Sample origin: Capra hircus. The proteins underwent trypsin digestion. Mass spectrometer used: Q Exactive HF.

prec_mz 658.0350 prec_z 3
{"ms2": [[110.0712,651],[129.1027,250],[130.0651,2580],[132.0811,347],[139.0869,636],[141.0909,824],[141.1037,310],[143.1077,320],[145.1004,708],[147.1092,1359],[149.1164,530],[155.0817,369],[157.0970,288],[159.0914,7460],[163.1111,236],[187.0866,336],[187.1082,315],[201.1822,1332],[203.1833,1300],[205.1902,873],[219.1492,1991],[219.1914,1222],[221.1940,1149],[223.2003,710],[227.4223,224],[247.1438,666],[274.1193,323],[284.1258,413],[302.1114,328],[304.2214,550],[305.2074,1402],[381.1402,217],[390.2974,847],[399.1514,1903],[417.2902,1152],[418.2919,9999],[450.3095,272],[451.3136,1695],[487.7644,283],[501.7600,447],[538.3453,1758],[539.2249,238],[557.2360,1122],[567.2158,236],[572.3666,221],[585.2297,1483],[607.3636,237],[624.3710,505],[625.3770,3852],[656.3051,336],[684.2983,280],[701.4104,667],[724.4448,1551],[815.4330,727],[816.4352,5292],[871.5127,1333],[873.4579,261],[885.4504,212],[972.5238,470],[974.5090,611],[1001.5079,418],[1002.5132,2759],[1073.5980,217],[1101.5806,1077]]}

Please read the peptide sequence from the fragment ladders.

The neutral mass of the precursor (m/z 658.0350, 3+) is 1971.083 Da.

Take water plus a proton (19.018) as the start and read the y series from the C-terminus:
y1 451.3136: +432.2958 = K(+304.21)
y2 538.3453: +87.0317 = S
y3 625.3770: +87.0317 = S
y4 724.4448: +99.0678 = V
y5 871.5127: +147.0679 = F
Subtracting the last y ion from MH+: 1100.58 = a gap of unknown composition

b ladder from the N-terminus, baseline proton = 1.007:
b1 418.2919: +417.2846 = L/I with the terminal +304.21
b3 572.3666: +154.0747 = a gap that fits G + P (order open)
b4 701.4104: +129.0438 = E
b5 816.4352: +115.0248 = D
b6 1002.5132: +186.0780 = W
b7 1101.5806: +99.0674 = V

Sequence with mass gaps: (itraq8)-L<gap 154.0747>EDWVFVSSK(itraq8). Mass does not tell L from I, so L stands for either.

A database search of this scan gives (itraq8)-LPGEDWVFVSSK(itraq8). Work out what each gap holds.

154.0747 Da is PG, whose residues add up to 154.074.
Calculated mass 1971.093 Da; observed 1971.083 Da.

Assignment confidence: 99%
Matched peaks: b1 = 418.2919, W immonium = 159.0914, b5 = 816.4352, y3 = 625.3770, b6 = 1002.5132, internal-VF-CO = 219.1492, internal-PGED = 399.1514, y2 = 538.3453, y1 = 451.3136, y4 = 724.4448, internal-PGEDW = 585.2297, y5 = 871.5127, b7 = 1101.5806, a1 = 390.2974, b4 = 701.4104, internal-VF = 247.1438, internal-PG = 155.0817, internal-DW = 302.1114, internal-VS = 187.1082, internal-PGEDWV = 684.2983, y3-H2O = 607.3636, b3 = 572.3666